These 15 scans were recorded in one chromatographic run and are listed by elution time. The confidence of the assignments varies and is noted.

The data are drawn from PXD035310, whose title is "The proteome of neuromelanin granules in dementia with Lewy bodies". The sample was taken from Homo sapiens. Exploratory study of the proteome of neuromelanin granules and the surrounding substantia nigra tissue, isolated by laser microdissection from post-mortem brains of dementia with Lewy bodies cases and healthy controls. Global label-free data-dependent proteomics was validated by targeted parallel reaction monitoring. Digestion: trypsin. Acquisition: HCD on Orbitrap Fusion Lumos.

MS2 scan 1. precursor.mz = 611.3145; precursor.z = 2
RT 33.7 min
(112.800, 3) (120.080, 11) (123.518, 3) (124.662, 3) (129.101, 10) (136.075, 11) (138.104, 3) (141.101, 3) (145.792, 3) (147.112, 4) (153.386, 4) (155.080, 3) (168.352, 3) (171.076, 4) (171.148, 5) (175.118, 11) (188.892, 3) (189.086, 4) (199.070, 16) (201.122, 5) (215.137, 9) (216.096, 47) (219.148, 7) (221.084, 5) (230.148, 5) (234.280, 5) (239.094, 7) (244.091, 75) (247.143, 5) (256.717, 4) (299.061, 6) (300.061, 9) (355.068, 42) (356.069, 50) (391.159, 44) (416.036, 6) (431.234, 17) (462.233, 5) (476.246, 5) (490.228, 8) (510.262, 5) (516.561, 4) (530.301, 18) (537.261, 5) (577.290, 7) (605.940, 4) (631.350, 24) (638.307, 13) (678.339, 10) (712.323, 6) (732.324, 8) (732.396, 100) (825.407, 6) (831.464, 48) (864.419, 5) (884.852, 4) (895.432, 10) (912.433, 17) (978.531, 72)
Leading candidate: [+57.0215]-GEFVTTVQQR
How sure: 65%
Other possibilities: GE[+57.0215]FVTTVQQR (confidence 5%); something unlisted (confidence 30%)
These differ only in where the modification sits.
Annotated peaks for the leading candidate: y1 = 175.118; y3 = 431.234; y4 = 530.301; y5 = 631.350; y6 = 732.396; y7 = 831.464; y8 = 978.531; b2 = 244.091; b3 = 391.159; b4 = 490.228; a2 = 216.096; a4 = 462.233; int VT = 201.122; int FV-CO = 219.148; int FV = 247.143; Imm-F = 120.080

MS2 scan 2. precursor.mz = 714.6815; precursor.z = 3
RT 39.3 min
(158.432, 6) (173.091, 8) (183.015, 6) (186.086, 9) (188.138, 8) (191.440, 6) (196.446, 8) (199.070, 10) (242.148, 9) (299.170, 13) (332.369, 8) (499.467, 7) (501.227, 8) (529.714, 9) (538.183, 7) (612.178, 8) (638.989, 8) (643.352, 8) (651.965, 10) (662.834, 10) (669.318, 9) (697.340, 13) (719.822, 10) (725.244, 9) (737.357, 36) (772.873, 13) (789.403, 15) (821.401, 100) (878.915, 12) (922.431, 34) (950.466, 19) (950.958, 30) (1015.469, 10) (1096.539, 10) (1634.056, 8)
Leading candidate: LGQSDPAPLQH[+57.0215]QM[+15.9949]DIYQK
How sure: 25%
Other possibilities: LGQSDPAPLQHQM[+15.9949]D[+57.0215]IYQK (confidence 5%); something unlisted (confidence 70%)
These differ only in where the modification sits.
Annotated peaks for the leading candidate: y11 2+ = 737.357; y12 2+ = 772.873; y13 2+ = 821.401; y14 2+ = 878.915; y15 2+ = 922.431; b3 = 299.170; b5 = 501.227; b7 = 669.318; y13-CH4SO 2+ = 789.403; int GQ = 186.086; int LQ = 242.148

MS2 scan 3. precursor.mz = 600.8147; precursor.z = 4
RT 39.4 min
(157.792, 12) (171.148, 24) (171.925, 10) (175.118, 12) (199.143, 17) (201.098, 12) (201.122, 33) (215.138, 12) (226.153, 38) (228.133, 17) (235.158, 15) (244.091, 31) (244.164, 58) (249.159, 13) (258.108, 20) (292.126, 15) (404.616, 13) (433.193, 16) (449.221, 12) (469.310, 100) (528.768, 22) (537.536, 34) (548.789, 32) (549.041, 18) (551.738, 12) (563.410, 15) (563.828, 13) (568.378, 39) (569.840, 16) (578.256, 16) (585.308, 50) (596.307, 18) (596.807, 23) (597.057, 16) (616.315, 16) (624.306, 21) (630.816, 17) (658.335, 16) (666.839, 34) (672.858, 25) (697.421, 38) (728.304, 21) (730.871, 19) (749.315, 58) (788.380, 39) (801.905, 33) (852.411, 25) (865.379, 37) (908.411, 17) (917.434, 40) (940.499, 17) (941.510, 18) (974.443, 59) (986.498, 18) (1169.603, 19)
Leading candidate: [+57.0215]-KKNEELEQLYQDQEVPKPK
How sure: 45%
Other possibilities: K[+57.0215]KNEELEQLYQDQEVPKPK (confidence 10%); something unlisted (confidence 45%)
These differ only in where the modification sits.
Annotated peaks for the leading candidate: y2 = 244.164; y4 = 469.310; y4 2+ = 235.158; y5 = 568.378; y6 = 697.421; y8 = 940.499; y10 2+ = 616.315; y11 2+ = 672.858; y16 3+ = 658.335; b8 2+ = 528.768; b9 = 1169.603; b9 2+ = 585.308; b10 2+ = 666.839; b11 2+ = 730.871; b12 2+ = 788.380; b13 2+ = 852.411; y2-H2O = 226.153; b14-NH3 2+ = 908.411; precursor-H2O 4+ = 596.307; int NE = 244.091; int EQ = 258.108; int YQ = 292.126; y8 iso1 = 941.510

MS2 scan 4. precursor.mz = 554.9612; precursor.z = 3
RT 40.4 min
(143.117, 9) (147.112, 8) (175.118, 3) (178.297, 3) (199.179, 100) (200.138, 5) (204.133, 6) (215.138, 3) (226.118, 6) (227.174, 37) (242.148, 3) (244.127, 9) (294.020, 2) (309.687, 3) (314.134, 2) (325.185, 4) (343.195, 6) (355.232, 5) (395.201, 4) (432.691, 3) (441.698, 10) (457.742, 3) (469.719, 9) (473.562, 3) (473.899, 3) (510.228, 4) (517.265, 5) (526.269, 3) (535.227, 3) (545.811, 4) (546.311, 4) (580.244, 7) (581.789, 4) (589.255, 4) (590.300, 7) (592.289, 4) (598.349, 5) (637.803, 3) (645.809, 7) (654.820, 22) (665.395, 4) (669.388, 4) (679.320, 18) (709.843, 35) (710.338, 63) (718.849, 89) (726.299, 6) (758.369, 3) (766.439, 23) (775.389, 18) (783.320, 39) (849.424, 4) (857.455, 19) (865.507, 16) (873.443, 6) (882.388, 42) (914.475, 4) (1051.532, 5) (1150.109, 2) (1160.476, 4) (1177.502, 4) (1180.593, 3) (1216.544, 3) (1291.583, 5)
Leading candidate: LIQEQH[+57.0215]PEEELIK
How sure: 25%
Other possibilities: LIQEQHPE[+57.0215]EELIK (confidence 15%); LIQEQHPEE[+57.0215]ELIK (confidence 15%); LIQEQHPEEE[+57.0215]LIK (confidence 15%); something unlisted (confidence 30%)
These differ only in where the modification sits.
Annotated peaks for the leading candidate: y1 = 147.112; y7 = 857.455; y8 = 1051.532; y8 2+ = 526.269; y9 2+ = 590.300; y10 2+ = 654.820; y11 2+ = 718.849; y12 2+ = 775.389; b2 = 227.174; b3 = 355.232; y8-H2O 2+ = 517.265; y9-NH3 2+ = 581.789; y11-H2O 2+ = 709.843; y11-NH3 2+ = 710.338; a2 = 199.179; int IQ = 242.148; int QEQH[+57.0215] = 580.244

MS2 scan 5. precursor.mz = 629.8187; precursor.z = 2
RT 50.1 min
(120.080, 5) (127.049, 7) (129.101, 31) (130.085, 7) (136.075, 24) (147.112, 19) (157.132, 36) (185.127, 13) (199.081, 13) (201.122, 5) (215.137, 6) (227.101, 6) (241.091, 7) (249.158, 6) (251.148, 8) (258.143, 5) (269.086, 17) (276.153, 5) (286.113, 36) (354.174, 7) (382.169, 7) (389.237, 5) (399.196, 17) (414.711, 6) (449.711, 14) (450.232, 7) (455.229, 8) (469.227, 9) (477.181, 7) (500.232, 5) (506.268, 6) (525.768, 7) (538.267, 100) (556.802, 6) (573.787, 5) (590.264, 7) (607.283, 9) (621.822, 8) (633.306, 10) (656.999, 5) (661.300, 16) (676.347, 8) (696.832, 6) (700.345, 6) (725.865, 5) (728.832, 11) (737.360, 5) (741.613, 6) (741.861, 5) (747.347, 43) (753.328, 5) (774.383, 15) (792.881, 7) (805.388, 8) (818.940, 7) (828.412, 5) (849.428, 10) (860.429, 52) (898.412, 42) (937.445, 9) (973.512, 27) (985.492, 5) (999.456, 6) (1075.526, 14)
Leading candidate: [+57.0215]-NNLLNEDLEK
How sure: 60%
Other possibilities: something unlisted (confidence 40%)
Annotated peaks: y1 = 147.112; y2 = 276.153; y3 = 389.237; y5 = 633.306; y6 = 747.347; y7 = 860.429; y8 = 973.512; b2 = 286.113; b3 = 399.196; y1-H2O = 129.101; y1-NH3 = 130.085; y2-H2O = 258.143; b2-NH3 = 269.086; b3-NH3 = 382.169

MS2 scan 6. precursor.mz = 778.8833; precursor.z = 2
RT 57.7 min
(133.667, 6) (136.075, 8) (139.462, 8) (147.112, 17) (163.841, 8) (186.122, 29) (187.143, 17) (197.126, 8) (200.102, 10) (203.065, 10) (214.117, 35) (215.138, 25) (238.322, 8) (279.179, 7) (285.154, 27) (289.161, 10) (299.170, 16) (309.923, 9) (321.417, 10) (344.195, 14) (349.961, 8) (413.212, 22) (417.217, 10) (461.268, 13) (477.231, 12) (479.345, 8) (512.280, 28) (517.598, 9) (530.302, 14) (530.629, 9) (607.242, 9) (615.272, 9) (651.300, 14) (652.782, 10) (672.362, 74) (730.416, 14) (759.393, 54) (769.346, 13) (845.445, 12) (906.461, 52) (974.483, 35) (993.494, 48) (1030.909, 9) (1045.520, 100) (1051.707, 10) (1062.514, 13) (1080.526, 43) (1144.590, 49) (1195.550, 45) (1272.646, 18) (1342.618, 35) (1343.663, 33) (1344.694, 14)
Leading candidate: LTFDSSFSPNTGK[+27.9949]K
How sure: 85%
Other possibilities: something unlisted (confidence 15%)
Chemical formula: C69H105N17O24
Share of listed intensity explained: 50%
Cleavages seen: 9 of 13
Annotated peaks: y1 = 147.112; y4 = 461.268; y6 = 672.362; y7 = 759.393; y8 = 906.461; y9 = 993.494; y10 = 1080.526; y11 = 1195.550; y12 = 1342.618; b2 = 215.138; b4 = 477.231; b6 = 651.300; y10-H2O = 1062.514; b2-H2O = 197.126; b3-H2O = 344.195; a2 = 187.143; int GK[+27.9949]-CO = 186.122; int DS = 203.065; int GK[+27.9949] = 214.117

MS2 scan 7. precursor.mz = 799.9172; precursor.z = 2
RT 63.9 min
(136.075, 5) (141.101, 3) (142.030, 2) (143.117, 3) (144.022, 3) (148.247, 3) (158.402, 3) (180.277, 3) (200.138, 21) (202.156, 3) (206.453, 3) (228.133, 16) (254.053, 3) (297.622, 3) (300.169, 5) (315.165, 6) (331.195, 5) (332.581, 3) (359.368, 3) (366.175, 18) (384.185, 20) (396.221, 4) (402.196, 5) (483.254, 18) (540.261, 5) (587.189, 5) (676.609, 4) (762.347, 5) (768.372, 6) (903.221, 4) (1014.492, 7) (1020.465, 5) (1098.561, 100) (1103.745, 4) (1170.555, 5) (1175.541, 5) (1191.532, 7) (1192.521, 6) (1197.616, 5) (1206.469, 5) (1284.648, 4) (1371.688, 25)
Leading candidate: [+57.0215]-GLSSVPEIAEVEPSK
How sure: 40%
Other possibilities: something unlisted (confidence 60%)
Annotated peaks: y3 = 331.195; y10 = 1098.561; y11 = 1197.616; y12 = 1284.648; y13 = 1371.688; b2 = 228.133; b3 = 315.165; b4 = 402.196; b4-H2O = 384.185; b5-H2O = 483.254; a2 = 200.138; int PEIAE = 540.261

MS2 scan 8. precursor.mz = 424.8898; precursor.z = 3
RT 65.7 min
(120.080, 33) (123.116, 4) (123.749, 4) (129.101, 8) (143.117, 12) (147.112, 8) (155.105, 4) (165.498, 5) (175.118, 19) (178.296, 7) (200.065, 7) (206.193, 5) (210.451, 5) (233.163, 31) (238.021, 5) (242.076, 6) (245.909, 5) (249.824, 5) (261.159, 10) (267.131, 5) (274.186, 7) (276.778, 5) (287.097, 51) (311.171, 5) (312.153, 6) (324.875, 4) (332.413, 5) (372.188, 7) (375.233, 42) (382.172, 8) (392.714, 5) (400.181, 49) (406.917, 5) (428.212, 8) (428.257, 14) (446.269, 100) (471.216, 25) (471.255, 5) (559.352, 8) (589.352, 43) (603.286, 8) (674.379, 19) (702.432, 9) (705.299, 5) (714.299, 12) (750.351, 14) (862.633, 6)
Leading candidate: [+57.0215]-DNLAQDLATVR
How sure: 70%
Other possibilities: something unlisted (confidence 30%)
Annotated peaks: y1 = 175.118; y2 = 274.186; y3 = 375.233; y4 = 446.269; y5 = 559.352; y6 = 674.379; b2 = 287.097; b3 = 400.181; b4 = 471.216; b6 = 714.299; y4-H2O = 428.257; y7-H2O 2+ = 392.714; b3-H2O = 382.172; a3 = 372.188; int LAQD = 428.212

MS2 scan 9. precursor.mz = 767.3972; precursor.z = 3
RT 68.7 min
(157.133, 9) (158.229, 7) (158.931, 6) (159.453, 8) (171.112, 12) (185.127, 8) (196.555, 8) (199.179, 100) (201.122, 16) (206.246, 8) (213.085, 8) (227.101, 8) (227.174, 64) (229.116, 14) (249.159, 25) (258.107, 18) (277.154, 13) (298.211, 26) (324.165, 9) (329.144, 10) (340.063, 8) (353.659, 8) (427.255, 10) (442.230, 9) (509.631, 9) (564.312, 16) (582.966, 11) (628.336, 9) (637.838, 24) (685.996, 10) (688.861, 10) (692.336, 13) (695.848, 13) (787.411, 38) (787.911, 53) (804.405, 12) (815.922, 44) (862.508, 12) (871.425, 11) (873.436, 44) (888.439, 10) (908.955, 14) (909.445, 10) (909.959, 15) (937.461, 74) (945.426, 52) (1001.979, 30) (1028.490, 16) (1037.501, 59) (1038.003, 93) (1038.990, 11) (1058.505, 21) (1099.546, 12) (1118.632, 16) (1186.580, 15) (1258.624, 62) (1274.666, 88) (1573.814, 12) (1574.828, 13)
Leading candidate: IIAEGANGPTTPEADK[+58.0055]IFLER
How sure: 35%
Other possibilities: something unlisted (confidence 65%)
Annotated peaks: y4 = 564.312; y11 2+ = 688.861; y13 = 1574.828; y13 2+ = 787.911; y15 2+ = 873.436; y16 2+ = 908.955; y17 2+ = 937.461; y18 2+ = 1001.979; y19 2+ = 1037.501; b2 = 227.174; b3 = 298.211; b4 = 427.255; y10-NH3 = 1258.624; y19-H2O 2+ = 1028.490; a2 = 199.179; int IA-CO = 157.133; int IA = 185.127; int PE = 227.101; int AEG = 258.107; int AEGA = 329.144; y19 2+ iso1 = 1038.003

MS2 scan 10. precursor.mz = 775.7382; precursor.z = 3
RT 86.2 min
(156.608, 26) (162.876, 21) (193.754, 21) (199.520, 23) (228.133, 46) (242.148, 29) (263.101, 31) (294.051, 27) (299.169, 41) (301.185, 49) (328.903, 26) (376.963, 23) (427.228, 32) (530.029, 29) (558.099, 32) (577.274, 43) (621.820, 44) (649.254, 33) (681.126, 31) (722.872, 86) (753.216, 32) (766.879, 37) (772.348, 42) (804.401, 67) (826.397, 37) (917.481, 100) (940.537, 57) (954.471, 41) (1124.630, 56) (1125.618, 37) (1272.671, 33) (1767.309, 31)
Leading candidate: [+57.0215]-VAAQVDGGAQVQQVLNIEC[+57.0215]LR
How sure: 40%
Other possibilities: something unlisted (confidence 60%)
Annotated peaks: y4 = 577.274; y6 = 804.401; y7 = 917.481; y10 = 1272.671; b2 = 228.133; b3 = 299.169; b4 = 427.228; b9 = 826.397; b10 = 954.471

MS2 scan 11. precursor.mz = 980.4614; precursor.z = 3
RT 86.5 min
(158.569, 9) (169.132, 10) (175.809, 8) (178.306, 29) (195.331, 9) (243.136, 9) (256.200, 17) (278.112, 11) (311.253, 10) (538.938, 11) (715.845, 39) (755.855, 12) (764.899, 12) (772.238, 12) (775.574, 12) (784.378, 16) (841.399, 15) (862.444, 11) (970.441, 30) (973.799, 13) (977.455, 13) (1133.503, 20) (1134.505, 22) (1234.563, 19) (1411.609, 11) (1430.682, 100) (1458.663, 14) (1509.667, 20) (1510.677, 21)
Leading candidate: [+57.0215]-LLNQEEGEYYNVPVADADNC[+57.0215]SLLQK
How sure: 35%
Other possibilities: something unlisted (confidence 65%)
Annotated peaks: y7 = 862.444; y11 = 1234.563; y13 = 1430.682; y13 2+ = 715.845; b6 = 784.378; b7 = 841.399; b8 = 970.441; b9 = 1133.503; b12 = 1509.667; y20-NH3 2+ = 1134.505; a2 = 256.200; int YN = 278.112; b12 iso1 = 1510.677

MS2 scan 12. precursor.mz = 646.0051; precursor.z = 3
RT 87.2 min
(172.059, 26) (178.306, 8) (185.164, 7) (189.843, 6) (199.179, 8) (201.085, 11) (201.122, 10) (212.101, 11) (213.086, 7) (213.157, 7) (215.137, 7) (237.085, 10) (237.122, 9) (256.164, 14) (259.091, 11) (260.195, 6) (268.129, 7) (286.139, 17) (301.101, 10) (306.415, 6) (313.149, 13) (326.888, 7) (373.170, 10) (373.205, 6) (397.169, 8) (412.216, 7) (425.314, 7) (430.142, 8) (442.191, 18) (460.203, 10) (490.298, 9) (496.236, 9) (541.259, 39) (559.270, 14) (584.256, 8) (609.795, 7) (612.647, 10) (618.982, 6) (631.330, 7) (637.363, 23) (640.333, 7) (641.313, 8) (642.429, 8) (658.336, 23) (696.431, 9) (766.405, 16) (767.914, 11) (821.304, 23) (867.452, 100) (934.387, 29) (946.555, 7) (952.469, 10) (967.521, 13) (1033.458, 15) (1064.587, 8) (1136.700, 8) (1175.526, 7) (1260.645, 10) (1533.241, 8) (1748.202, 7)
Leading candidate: [+57.0215]-LDSSVVPNTVTEFTITR
How sure: 65%
Other possibilities: LD[+57.0215]SSVVPNTVTEFTITR (confidence 5%); something unlisted (confidence 30%)
These differ only in where the modification sits.
Annotated peaks for the leading candidate: y4 = 490.298; y5 = 637.363; y6 = 766.405; y7 = 867.452; b2 = 286.139; b3 = 373.170; b4 = 460.203; b5 = 559.270; b6 = 658.336; y11-H2O = 1260.645; y11-NH3 2+ = 631.330; b2-H2O = 268.129; b4-H2O = 442.191; b5-H2O = 541.259; b9-H2O = 952.469; precursor-NH3 3+ = 640.333; int TV = 201.122; int PN = 212.101; int TI = 215.137; int PNT = 313.149; int SSVV = 373.205; int VPNT = 412.216

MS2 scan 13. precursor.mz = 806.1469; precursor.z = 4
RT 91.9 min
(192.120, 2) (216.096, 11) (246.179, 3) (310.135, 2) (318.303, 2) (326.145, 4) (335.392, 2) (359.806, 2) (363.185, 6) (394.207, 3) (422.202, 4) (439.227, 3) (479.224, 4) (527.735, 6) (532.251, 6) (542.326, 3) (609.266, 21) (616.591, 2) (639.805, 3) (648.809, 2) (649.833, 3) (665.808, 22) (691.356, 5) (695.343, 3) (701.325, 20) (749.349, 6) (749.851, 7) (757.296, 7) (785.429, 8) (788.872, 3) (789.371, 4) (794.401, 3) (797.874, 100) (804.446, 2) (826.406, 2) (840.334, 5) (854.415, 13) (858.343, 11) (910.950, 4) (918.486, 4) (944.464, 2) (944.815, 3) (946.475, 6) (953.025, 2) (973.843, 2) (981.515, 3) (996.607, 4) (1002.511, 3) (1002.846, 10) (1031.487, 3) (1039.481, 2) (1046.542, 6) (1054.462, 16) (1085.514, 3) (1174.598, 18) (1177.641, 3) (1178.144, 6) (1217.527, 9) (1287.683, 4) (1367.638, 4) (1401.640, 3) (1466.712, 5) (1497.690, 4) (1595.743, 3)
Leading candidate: unidentified

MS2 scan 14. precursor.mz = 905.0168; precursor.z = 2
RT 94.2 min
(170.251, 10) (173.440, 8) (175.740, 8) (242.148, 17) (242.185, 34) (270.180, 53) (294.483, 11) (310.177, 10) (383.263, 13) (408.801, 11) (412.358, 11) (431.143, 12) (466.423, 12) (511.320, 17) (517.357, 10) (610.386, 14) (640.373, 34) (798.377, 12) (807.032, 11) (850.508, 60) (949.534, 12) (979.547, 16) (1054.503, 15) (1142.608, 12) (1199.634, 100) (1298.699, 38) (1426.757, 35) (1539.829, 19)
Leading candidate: [+57.0215]-VLIQVGYEPLPPTIGR
How sure: 70%
Other possibilities: something unlisted (confidence 30%)
Annotated peaks: y6 = 640.373; y8 = 850.508; y9 = 979.547; y10 = 1142.608; y11 = 1199.634; y12 = 1298.699; y13 = 1426.757; y14 = 1539.829; b2 = 270.180; b3 = 383.263; b4 = 511.320; b5 = 610.386; a2 = 242.185; int IQ = 242.148

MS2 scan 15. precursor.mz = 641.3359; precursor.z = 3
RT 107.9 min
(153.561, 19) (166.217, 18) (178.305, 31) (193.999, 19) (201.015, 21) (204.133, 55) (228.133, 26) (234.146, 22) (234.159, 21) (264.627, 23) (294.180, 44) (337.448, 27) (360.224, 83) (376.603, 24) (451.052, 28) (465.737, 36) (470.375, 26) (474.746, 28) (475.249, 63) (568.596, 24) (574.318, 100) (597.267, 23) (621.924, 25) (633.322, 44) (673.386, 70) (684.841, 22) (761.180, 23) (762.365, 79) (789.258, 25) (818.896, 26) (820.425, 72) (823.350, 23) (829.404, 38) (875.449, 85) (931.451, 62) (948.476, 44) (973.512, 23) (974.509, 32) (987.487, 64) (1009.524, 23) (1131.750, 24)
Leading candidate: none found